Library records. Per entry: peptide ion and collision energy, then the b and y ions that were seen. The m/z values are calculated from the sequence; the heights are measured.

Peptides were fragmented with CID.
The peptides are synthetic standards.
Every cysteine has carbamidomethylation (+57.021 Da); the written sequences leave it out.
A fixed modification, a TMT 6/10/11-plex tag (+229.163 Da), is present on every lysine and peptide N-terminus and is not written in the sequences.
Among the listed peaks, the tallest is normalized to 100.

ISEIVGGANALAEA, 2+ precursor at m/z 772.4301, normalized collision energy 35
-----
1325.763/19 "b12+"
1254.725/32 "b11+"
1201.606/19 "y13+"
1141.641/43 "b10+"
1114.574/3 "y12+"
1070.604/24 "b9+"
985.531/8 "y11+"
956.561/62 "b8+"
885.524/11 "b7+"
872.447/27 "y10+"
828.503/16 "b6+"
716.357/11 "y8+"
672.413/100 "b4+"
659.336/16 "y7+"
588.299/27 "y6+"
559.329/19 "b3+"
474.256/3 "y5+"
430.286/3 "b2+"
403.219/8 "y4+"
343.254/19 "b1+"
290.135/8 "y3+"
-----

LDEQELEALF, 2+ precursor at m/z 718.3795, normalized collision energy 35
-----
1157.589/100 "b8+"
1086.552/38 "b7+"
957.509/23 "b6+"
844.425/31 "b5+"
592.334/8 "y5+"
587.324/23 "b3+"
479.250/62 "y4+"
458.281/8 "b2+"
350.207/15 "y3+"
343.254/8 "b1+"
279.170/23 "y2+"
-----

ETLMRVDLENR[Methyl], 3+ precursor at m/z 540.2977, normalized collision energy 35
-----
759.400/11 "y6+"
715.879/36 "b10++"
704.385/8 "b4+"
660.331/36 "y5+"
658.858/100 "b9++"
630.840/8 "y10++"
594.336/13 "b8++"
580.316/4 "y9++"
573.345/19 "b3+"
545.304/14 "y4+"
523.774/5 "y8++"
480.281/9 "b6++"
460.260/8 "b2+"
458.254/7 "y7++"
432.220/7 "y3+"
430.747/25 "b5++"
359.213/6 "b1+"
303.178/34 "y2+"
189.135/5 "y1+"
-----

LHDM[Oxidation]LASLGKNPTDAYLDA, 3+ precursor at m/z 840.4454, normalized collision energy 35
-----
1593.832/2 "y13+"
1506.800/2 "y12+"
1393.716/9 "y11+"
1336.695/2 "y10+"
1183.634/5 "b9+"
1158.127/7 "b17++"
1126.613/7 "b8+"
1101.585/68 "b16++"
1089.041/5 "y18++"
1020.511/93 "y17++"
1013.529/7 "b7+"
984.535/68 "b14++"
979.437/11 "y9+"
962.998/5 "y16++"
926.497/23 "b6+"
889.480/9 "y15++"
876.498/2 "b12++"
865.394/18 "y8+"
855.460/7 "b5+"
827.971/36 "b11++"
797.420/14 "y13++"
770.950/100 "b10++"
753.904/9 "y12++"
742.376/7 "b4+"
697.362/7 "y11++"
668.851/5 "y10++"
667.293/2 "y6+"
595.340/18 "b3+"
592.321/9 "b9++"
563.810/7 "b8++"
552.266/11 "y5+"
507.268/16 "b7++"
481.229/7 "y4+"
480.313/5 "b2+"
463.752/36 "b6++"
428.233/23 "b5++"
371.691/18 "b4++"
343.254/5 "b1+"
318.166/5 "y3+"
298.174/7 "b3++"
-----

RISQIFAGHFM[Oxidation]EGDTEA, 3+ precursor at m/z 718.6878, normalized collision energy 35
-----
1180.458/4 "y11+"
1109.420/7 "y10+"
1102.657/7 "b8+"
1033.004/14 "b16++"
974.598/4 "b6+"
968.483/46 "b15++"
917.959/100 "b14++"
915.340/14 "y8+"
860.446/18 "b13++"
831.935/43 "b12++"
828.354/7 "y15++"
827.530/11 "b5+"
768.272/14 "y7+"
767.414/54 "b11++"
693.896/46 "b10++"
664.267/11 "y12++"
621.236/57 "y6+"
620.362/57 "b9++"
590.732/46 "y11++"
586.387/7 "b3+"
555.214/46 "y10++"
551.832/29 "b8++"
523.321/32 "b7++"
487.803/32 "b6++"
414.269/18 "b5++"
386.271/4 "b1+"
357.727/4 "b4++"
320.145/4 "y3+"
-----